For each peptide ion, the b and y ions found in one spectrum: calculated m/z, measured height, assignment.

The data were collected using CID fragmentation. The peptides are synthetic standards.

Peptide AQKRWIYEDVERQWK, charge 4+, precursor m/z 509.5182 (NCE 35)
147.113 (2) (y1)
167.100 (1) (y2 2+)
200.103 (3) (b2)
206.455 (1) (y4 3+)
224.131 (1) (b5 3+)
231.129 (1) (y3 2+)
249.470 (2) (y5 3+)
282.492 (1) (y6 3+)
309.180 (5) (y4 2+)
316.180 (1) (b7 3+)
320.835 (1) (y7 3+)
328.198 (1) (b3)
333.192 (2) (y2)
335.693 (2) (b5 2+)
359.194 (1) (b8 3+)
363.849 (1) (y8 3+)
373.701 (1) (y5 2+)
392.235 (5) (b6 2+)
418.203 (6) (y9 3+)
423.235 (52) (y6 2+)
430.559 (2) (b10 3+)
461.251 (4) (y3)
473.574 (3) (b11 3+)
473.767 (3) (b7 2+)
480.749 (7) (y7 2+)
484.299 (5) (b4)
525.607 (4) (b12 3+)
538.288 (4) (b8 2+)
545.270 (7) (y8 2+)
568.294 (7) (b13 3+)
569.958 (8) (y12 3+)
595.801 (36) (b9 2+)
612.657 (100) (y13 3+)
617.352 (4) (y4)
626.801 (17) (y9 2+)
630.320 (6) (b14 3+)
645.336 (4) (b10 2+)
655.343 (10) (y14 3+)
670.378 (25) (b5)
683.344 (5) (y10 2+)
709.857 (2) (b11 2+)
746.394 (2) (y5)
776.383 (3) (y11 2+)
783.462 (2) (b6)
787.907 (1) (b12 2+)
845.463 (3) (y6)
851.937 (8) (b13 2+)
854.434 (3) (y12 2+)
918.481 (1) (y13 2+)
946.526 (1) (b7)
960.490 (1) (y7)
1075.568 (1) (b8)
1089.532 (1) (y8)
1190.595 (1) (b9)
1252.596 (1) (y9)
1418.706 (1) (b11)

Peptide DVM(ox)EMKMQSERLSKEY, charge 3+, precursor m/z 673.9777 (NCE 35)
215.103 (7) (b2)
311.124 (4) (y2)
320.171 (1) (y5 2+)
362.138 (13) (b3)
398.222 (8) (y6 2+)
439.219 (5) (y3)
441.182 (4) (b7 2+)
491.181 (9) (b4)
505.211 (4) (b8 2+)
506.259 (7) (y8 2+)
526.251 (11) (y4)
548.727 (5) (b9 2+)
570.288 (19) (y9 2+)
613.249 (9) (b10 2+)
622.221 (15) (b5)
635.808 (90) (y10 2+)
639.335 (31) (y5)
691.299 (9) (b11 2+)
699.856 (36) (y11 2+)
750.316 (8) (b6)
765.376 (45) (y12 2+)
791.357 (29) (b13 2+)
795.436 (15) (y6)
829.897 (62) (y13 2+)
855.405 (89) (b14 2+)
881.357 (13) (b7)
903.415 (100) (y14 2+)
919.926 (39) (b15 2+)
924.479 (4) (y7)
1009.415 (3) (b8)
1011.511 (6) (y8)
1096.447 (1) (b9)
1139.569 (1) (y9)
1225.490 (1) (b10)
1270.610 (1) (y10)
1398.705 (1) (y11)
1494.675 (1) (b12)
1529.745 (1) (y12)

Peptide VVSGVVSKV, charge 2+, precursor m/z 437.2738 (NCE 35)
199.144 (32) (b2)
246.181 (4) (y2)
266.179 (1) (y5 2+)
286.176 (4) (b3)
333.213 (7) (y3)
338.205 (1) (y7 2+)
343.198 (5) (b4)
378.734 (38) (b8 2+)
387.740 (1) (y8 2+)
432.282 (1) (y4)
442.266 (9) (b5)
531.350 (2) (y5)
541.334 (8) (b6)
588.372 (6) (y6)
628.366 (5) (b7)
675.404 (100) (y7)
756.461 (24) (b8)
774.472 (2) (y8)

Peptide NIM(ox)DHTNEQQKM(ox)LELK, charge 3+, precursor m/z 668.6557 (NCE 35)
195.123 (1) (y3 2+)
228.134 (6) (b2)
251.665 (1) (y4 2+)
260.197 (26) (y2)
325.183 (1) (y5 2+)
375.170 (3) (b3)
389.231 (4) (y6 2+)
389.239 (4) (y3)
453.260 (1) (y7 2+)
486.198 (4) (b8 2+)
490.197 (3) (b4)
502.324 (3) (y4)
517.289 (3) (y8 2+)
614.257 (3) (b10 2+)
627.255 (10) (b5)
638.832 (7) (y10 2+)
649.359 (14) (y5)
678.304 (1) (b11 2+)
689.356 (11) (y11 2+)
728.303 (3) (b6)
751.822 (2) (b12 2+)
757.885 (26) (y12 2+)
777.454 (7) (y6)
808.364 (5) (b13 2+)
815.399 (29) (y13 2+)
842.346 (13) (b7)
872.885 (60) (b14 2+)
888.916 (100) (y14 2+)
905.512 (5) (y7)
929.427 (12) (b15 2+)
945.458 (1) (y15 2+)
971.389 (9) (b8)
1033.571 (1) (y8)
1099.447 (5) (b9)
1162.614 (1) (y9)
1227.506 (8) (b10)
1276.657 (1) (y10)
1355.601 (1) (b11)

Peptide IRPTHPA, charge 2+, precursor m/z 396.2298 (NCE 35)
187.108 (58) (y2)
213.111 (1) (y4 2+)
270.192 (3) (b2)
303.180 (5) (b5 2+)
324.167 (1) (y3)
339.688 (1) (y6 2+)
351.706 (6) (b6 2+)
367.245 (1) (b3)
425.214 (1) (y4)
468.293 (1) (b4)
522.267 (5) (y5)
605.352 (100) (b5)
678.368 (1) (y6)
702.405 (1) (b6)

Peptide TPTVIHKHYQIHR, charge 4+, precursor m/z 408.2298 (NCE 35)
142.425 (1) (y3 3+)
156.593 (1) (y2 2+)
175.119 (3) (y1)
185.112 (1) (y4 3+)
199.108 (4) (b2)
213.135 (1) (y3 2+)
277.164 (1) (y4 2+)
285.152 (1) (y6 3+)
300.155 (1) (b3)
305.512 (1) (b8 3+)
312.178 (3) (y2)
325.187 (1) (b6 2+)
327.851 (2) (y7 3+)
358.696 (10) (y5 2+)
359.866 (1) (b9 3+)
373.537 (4) (y8 3+)
389.235 (3) (b7 2+)
399.224 (16) (b4)
411.232 (1) (y9 3+)
425.262 (5) (y3)
427.225 (8) (y6 2+)
440.247 (3) (b11 3+)
444.255 (4) (y10 3+)
457.764 (1) (b8 2+)
477.937 (58) (y11 3+)
485.933 (3) (b12 3+)
491.272 (5) (y7 2+)
510.288 (100) (y12 3+)
512.308 (1) (b5)
539.296 (1) (b9 2+)
553.320 (2) (y4)
559.802 (4) (y8 2+)
603.325 (1) (b10 2+)
616.344 (9) (y9 2+)
649.367 (1) (b6)
659.867 (1) (b11 2+)
665.878 (3) (y10 2+)
716.384 (3) (y5)
716.402 (3) (y11 2+)
777.462 (1) (b7)
853.443 (1) (y6)
981.538 (1) (y7)

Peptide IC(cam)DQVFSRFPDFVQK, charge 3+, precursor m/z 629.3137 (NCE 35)
261.158 (1) (y4 2+)
274.122 (6) (b2)
275.171 (1) (y2)
318.671 (1) (y5 2+)
367.198 (1) (y6 2+)
374.240 (1) (y3)
389.149 (1) (b3)
503.742 (4) (b8 2+)
517.208 (1) (b4)
518.782 (1) (y8 2+)
521.308 (7) (y4)
562.298 (5) (y9 2+)
577.277 (5) (b9 2+)
616.276 (2) (b5)
635.833 (1) (y10 2+)
636.335 (2) (y5)
683.316 (2) (b11 2+)
733.388 (9) (y6)
749.396 (13) (y12 2+)
756.851 (1) (b12 2+)
763.344 (1) (b6)
806.910 (100) (y13 2+)
850.376 (1) (b7)
870.414 (1) (b14 2+)
880.456 (2) (y7)
886.925 (55) (y14 2+)
1006.477 (1) (b8)
1036.557 (1) (y8)
1123.589 (1) (y9)
1153.546 (1) (b9)
1270.658 (1) (y10)
1365.626 (1) (b11)
1369.726 (1) (y11)
1611.762 (1) (b13)

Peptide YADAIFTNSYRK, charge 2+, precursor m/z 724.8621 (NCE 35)
235.108 (5) (b2)
303.214 (3) (y2)
350.135 (21) (b3)
384.704 (1) (y6 2+)
421.172 (19) (b4)
458.238 (4) (y7 2+)
466.277 (3) (y3)
514.780 (3) (y8 2+)
534.256 (11) (b5)
550.298 (32) (y9 2+)
553.309 (12) (y4)
607.812 (27) (y10 2+)
643.330 (10) (y11 2+)
667.352 (14) (y5)
681.324 (4) (b6)
768.400 (37) (y6)
782.372 (2) (b7)
896.415 (1) (b8)
915.468 (100) (y7)
983.447 (1) (b9)
1028.552 (22) (y8)
1099.589 (6) (y9)
1146.510 (1) (b10)
1214.616 (7) (y10)
1285.654 (1) (y11)
1302.611 (3) (b11)

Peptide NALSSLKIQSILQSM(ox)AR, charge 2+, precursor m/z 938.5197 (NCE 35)
299.171 (6) (b3)
386.203 (3) (b4)
393.191 (3) (y3)
414.253 (1) (b8 2+)
461.245 (1) (y8 2+)
473.235 (8) (b5)
478.282 (3) (b9 2+)
480.223 (18) (y4)
525.274 (1) (y9 2+)
578.340 (1) (b11 2+)
586.320 (13) (b6)
608.282 (19) (y5)
645.864 (10) (y11 2+)
698.912 (2) (b13 2+)
702.406 (9) (y12 2+)
714.414 (11) (b7)
721.366 (41) (y6)
742.428 (2) (b14 2+)
745.922 (12) (y13 2+)
789.438 (19) (y14 2+)
827.499 (56) (b8)
834.450 (17) (y7)
845.980 (19) (y15 2+)
851.464 (7) (b16 2+)
881.498 (8) (y16 2+)
921.482 (100) (y8)
955.557 (23) (b9)
1042.589 (9) (b10)
1049.541 (86) (y9)
1155.673 (17) (b11)
1162.625 (84) (y10)
1268.757 (17) (b12)
1290.720 (50) (y11)
1396.816 (17) (b13)
1403.804 (19) (y12)
1483.848 (6) (b14)
1490.836 (10) (y13)
1577.868 (14) (y14)
1630.883 (3) (b15)
1690.952 (1) (y15)
1701.920 (5) (b16)

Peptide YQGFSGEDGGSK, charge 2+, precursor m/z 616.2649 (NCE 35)
234.145 (1) (y2)
291.166 (1) (y3)
292.129 (26) (b2)
325.143 (1) (y7 2+)
348.188 (4) (y4)
349.151 (6) (b3)
442.193 (1) (y9 2+)
463.215 (3) (y5)
470.704 (1) (y10 2+)
496.219 (7) (b4)
534.733 (7) (y11 2+)
583.251 (2) (b5)
592.257 (2) (y6)
640.273 (1) (b6)
649.279 (10) (y7)
736.311 (24) (y8)
769.315 (1) (b7)
883.379 (7) (y9)
884.342 (6) (b8)
940.401 (100) (y10)
941.364 (39) (b9)
998.385 (1) (b10)
1068.459 (1) (y11)
1085.417 (1) (b11)

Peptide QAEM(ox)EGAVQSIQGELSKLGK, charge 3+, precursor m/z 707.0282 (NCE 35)
200.103 (1) (b2)
204.134 (1) (y2)
223.160 (1) (y4 2+)
317.218 (4) (y3)
323.218 (1) (y6 2+)
329.146 (2) (b3)
416.250 (5) (y8 2+)
445.313 (3) (y4)
476.181 (1) (b4)
480.280 (5) (y9 2+)
532.345 (6) (y5)
536.822 (4) (y10 2+)
580.338 (9) (y11 2+)
605.224 (1) (b5)
644.367 (26) (y12 2+)
645.429 (14) (y6)
662.245 (2) (b6)
693.901 (29) (y13 2+)
729.420 (13) (y14 2+)
733.282 (1) (b7)
757.930 (100) (y15 2+)
774.472 (3) (y7)
822.452 (53) (y16 2+)
831.493 (15) (y8)
832.351 (9) (b8)
895.969 (17) (y17 2+)
959.552 (13) (y9)
960.491 (33) (y18 2+)
986.986 (2) (b19 2+)
996.009 (2) (y19 2+)
1047.441 (1) (b10)
1072.636 (1) (y10)
1159.668 (2) (y11)
1160.525 (2) (b11)
1287.727 (1) (y12)
1386.795 (1) (y13)
1457.832 (1) (y14)
1674.764 (1) (b16)

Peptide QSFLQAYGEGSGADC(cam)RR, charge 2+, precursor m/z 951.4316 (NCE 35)
331.220 (2) (y2)
363.166 (4) (b3)
439.698 (3) (y8 2+)
476.250 (4) (b4)
491.251 (100) (y3)
504.220 (3) (y9 2+)
532.731 (2) (y10 2+)
604.309 (2) (b5)
606.278 (4) (y4)
614.262 (5) (y11 2+)
649.781 (4) (y12 2+)
675.346 (6) (b6)
677.315 (2) (y5)
713.810 (6) (y13 2+)
734.336 (8) (y6)
770.352 (11) (y14 2+)
821.368 (15) (y7)
838.409 (5) (b7)
843.886 (10) (y15 2+)
864.376 (3) (b16 2+)
878.390 (45) (y8)
895.431 (3) (b8)
1007.432 (15) (y9)
1024.473 (8) (b9)
1064.454 (6) (y10)
1081.495 (2) (b10)
1168.527 (6) (b11)
1225.548 (2) (b12)
1227.517 (2) (y11)
1296.585 (4) (b13)
1298.554 (3) (y12)
1411.612 (28) (b14)
1426.613 (1) (y13)
1539.697 (1) (y14)
1571.643 (1) (b15)
1727.744 (5) (b16)
1773.797 (1) (y16)

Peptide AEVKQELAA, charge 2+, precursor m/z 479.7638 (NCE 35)
161.092 (9) (y2)
201.087 (9) (b2)
274.176 (1) (y3)
278.658 (1) (b5 2+)
300.155 (5) (b3)
330.190 (1) (y6 2+)
343.179 (1) (b6 2+)
379.724 (3) (y7 2+)
399.721 (21) (b7 2+)
403.219 (1) (y4)
428.250 (4) (b4)
435.240 (100) (b8 2+)
444.245 (14) (y8 2+)
531.277 (2) (y5)
556.309 (1) (b5)
659.372 (6) (y6)
685.352 (4) (b6)
758.441 (13) (y7)
798.436 (26) (b7)
869.473 (3) (b8)
887.483 (1) (y8)